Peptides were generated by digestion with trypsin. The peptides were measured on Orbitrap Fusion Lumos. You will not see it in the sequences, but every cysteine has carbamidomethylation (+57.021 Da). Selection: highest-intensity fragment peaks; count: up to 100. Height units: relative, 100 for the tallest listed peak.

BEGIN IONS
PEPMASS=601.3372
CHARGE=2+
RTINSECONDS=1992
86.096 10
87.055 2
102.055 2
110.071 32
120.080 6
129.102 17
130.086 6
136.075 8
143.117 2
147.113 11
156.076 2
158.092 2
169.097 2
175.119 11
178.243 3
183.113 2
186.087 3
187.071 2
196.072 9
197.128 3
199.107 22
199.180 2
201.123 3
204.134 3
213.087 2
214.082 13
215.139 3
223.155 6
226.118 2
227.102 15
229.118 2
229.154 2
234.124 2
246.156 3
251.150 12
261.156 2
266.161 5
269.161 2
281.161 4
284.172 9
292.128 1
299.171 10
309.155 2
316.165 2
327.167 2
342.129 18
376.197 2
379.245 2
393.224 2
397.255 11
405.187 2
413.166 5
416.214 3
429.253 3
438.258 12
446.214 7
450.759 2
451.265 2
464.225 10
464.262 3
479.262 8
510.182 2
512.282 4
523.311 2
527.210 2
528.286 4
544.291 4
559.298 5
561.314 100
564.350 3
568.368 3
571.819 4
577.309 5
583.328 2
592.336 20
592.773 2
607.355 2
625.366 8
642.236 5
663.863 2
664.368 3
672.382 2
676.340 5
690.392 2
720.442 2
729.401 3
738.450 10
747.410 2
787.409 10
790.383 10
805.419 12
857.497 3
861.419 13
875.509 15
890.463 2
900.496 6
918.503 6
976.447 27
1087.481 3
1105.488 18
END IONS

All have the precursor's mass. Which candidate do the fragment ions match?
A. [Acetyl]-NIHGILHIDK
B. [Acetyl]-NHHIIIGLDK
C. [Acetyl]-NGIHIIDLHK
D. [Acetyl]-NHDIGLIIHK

C.

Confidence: 85%
Fragment matches: 86.096 immonium L/I | 87.055 immonium N | 110.071 immonium H | 129.102 y1-H2O | 130.086 y1-NH3 | 147.113 y1 | 186.087 a2 | 196.072 b2-H2O | 214.082 b2 | 266.161 y2-H2O | 284.172 y2 | 299.171 a3 | 309.155 b3-H2O | 327.167 b3 | 379.245 y3-H2O | 397.255 y3 | 429.253 y7-H2O 2+ | 438.258 y7 2+ | 446.214 b4-H2O | 464.225 b4 | 479.262 internal HIID | 512.282 y4 | 523.311 y9 2+ | 528.286 b9 2+ | 559.298 b5-H2O | 577.309 b5 | 592.336 p-H2O 2+ | 607.355 y5-H2O | 625.366 y5 | 672.382 b6-H2O | 690.392 b6 | 720.442 y6-H2O | 738.450 y6 | 787.409 b7-H2O | 805.419 b7 | 857.497 y7-H2O | 875.509 y7 | 900.496 b8-H2O | 918.503 b8